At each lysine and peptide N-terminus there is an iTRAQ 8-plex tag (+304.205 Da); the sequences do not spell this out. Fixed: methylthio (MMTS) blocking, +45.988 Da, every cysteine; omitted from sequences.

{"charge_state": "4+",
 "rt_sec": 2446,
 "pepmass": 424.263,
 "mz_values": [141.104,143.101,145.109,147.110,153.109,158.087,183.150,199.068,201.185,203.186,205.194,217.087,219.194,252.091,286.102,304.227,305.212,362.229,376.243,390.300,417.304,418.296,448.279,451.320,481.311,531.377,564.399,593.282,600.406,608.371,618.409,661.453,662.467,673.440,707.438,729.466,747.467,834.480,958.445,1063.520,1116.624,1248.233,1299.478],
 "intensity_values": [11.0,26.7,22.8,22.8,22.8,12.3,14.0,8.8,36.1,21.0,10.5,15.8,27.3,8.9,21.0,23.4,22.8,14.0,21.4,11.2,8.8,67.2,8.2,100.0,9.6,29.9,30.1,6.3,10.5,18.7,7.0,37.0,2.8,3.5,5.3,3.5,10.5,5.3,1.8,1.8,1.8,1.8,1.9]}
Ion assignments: y1 +K at 451.320; y2 +L at 564.399; y3 +P at 661.453; b1 +L at 418.296; b2 +L at 531.377; b3 +S at 618.409; b4 +E at 747.467; b5 +S at 834.480; b3-H2O at 600.406; a1 at 390.300; tag ion at 305.212
Proposed peptide: LLSESAQPLK
Est. probability: 99%
PTMs: only the fixed ones; Molecular formula: C62[13C]14H132N18[15N]2O22; Explained intensity: 44%; Cleavages seen: 8 of 9; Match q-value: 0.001; Protein: Thioredoxin-related transmembrane protein 1 (TMX1, Q9H3N1); Location: 224-233; Taxon: Homo sapiens; Neutral mass: 1693.023 Da; Order not shown by the fragments: A6-Q7

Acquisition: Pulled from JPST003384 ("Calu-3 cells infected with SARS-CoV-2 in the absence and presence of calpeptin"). The origin of the sample is Homo sapiens. Protein digestion was performed with trypsin. What were the spectra measured on? TripleTOF 5600.